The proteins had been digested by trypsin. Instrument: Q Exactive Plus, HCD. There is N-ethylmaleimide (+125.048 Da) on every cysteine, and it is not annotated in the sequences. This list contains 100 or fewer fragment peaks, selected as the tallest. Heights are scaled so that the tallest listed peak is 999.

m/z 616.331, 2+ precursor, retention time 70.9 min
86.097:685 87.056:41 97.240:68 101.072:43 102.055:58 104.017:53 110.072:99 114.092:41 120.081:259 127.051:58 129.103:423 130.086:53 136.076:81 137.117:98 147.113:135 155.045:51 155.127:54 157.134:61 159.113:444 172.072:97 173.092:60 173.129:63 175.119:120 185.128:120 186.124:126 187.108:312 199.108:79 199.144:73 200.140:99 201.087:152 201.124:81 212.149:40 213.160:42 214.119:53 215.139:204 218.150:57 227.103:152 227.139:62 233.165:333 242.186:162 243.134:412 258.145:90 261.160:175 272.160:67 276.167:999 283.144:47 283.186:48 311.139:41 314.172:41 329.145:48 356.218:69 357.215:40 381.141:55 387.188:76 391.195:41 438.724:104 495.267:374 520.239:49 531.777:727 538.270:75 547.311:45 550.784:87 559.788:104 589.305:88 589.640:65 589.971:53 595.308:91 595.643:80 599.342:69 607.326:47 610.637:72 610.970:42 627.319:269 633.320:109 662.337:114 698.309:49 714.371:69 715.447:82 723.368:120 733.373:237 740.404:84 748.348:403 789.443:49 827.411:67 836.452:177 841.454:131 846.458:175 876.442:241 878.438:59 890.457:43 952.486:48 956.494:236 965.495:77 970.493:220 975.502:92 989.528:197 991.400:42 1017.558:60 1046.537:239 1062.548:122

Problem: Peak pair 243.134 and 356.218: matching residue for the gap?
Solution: The spacing comes out at 113.084. That corresponds to leucine or isoleucine (L/I), residue mass 113.084.

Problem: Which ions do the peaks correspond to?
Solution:
86.097 → immonium L/I
102.055 → immonium E
175.119 → y1+
215.139 → a2+
243.134 → b2+
276.167 → y2+
356.218 → b3+
357.215 → internal-LKD
391.195 → y3+
438.724 → y7++
495.267 → y8++
520.239 → y4+
550.784 → y9-H2O++
559.788 → y9++
599.342 → b5+
607.326 → p-H2O++
633.320 → y5+
748.348 → y6+
876.442 → y7+
956.494 → b8+
989.528 → y8+

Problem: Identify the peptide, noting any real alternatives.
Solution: LELKDLEDTR
Match probability: 99%

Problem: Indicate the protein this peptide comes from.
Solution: ATP-dependent RNA helicase DDX47 (pths, Q9VIF6), residues 449 to 458.

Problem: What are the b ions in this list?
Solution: b2, b3, b5 and b8.

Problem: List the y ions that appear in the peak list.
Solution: y1, y2, y3, y4, y5, y6, y7, y8 and y9.